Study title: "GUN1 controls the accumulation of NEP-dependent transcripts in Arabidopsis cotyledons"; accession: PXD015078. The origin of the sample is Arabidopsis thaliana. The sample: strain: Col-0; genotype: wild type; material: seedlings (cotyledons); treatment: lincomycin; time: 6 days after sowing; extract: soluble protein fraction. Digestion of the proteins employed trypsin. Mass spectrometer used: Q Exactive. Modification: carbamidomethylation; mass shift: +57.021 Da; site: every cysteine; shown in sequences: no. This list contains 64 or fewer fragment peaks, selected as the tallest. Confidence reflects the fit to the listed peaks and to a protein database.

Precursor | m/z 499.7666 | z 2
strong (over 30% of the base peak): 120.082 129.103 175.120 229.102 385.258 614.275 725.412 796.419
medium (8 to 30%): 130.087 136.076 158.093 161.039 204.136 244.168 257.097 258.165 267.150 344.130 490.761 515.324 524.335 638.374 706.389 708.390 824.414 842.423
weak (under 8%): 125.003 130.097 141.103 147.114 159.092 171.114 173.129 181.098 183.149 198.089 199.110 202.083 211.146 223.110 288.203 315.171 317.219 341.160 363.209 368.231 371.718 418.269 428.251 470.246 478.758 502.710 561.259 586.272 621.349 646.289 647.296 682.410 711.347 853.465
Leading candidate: no peptide assigned
Precursor neutral mass: 997.519 Da